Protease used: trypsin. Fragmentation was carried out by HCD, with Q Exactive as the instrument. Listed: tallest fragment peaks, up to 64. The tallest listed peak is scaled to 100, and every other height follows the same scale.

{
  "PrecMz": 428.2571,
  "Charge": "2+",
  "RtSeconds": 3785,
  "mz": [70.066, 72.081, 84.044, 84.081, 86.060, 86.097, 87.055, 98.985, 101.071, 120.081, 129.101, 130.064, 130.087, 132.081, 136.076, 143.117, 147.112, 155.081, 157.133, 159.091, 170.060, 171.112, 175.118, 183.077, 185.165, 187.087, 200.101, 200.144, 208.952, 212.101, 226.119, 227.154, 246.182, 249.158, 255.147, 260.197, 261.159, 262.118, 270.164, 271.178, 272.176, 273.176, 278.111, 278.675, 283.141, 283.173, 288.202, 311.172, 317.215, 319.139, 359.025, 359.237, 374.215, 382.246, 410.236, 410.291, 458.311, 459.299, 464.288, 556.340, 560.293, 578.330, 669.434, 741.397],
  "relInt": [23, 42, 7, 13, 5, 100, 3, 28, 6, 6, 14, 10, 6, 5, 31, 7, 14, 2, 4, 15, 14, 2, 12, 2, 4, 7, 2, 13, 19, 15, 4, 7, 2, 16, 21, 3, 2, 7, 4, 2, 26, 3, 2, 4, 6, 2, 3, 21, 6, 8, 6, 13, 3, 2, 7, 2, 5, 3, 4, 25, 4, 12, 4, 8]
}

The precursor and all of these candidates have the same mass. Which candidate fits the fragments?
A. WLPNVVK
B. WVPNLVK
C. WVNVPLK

Choice A (WLPNVVK). b and y ions matched to peaks: 6 for A, 3 for B and 3 for C.

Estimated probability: 99%
Ions assigned:
immonium L/I	86.097
immonium V	72.081
a2	272.176
y5	556.340
immonium P	70.066
internal PNV	311.172
immonium W	159.091
y1-H2O	129.101
y1	147.112
immonium K-NH3	84.081
y1-NH3	130.087
y6	669.434
y5-NH3^2	270.164
y5^2	278.675
y4	459.299
immonium N	87.055
y2	246.182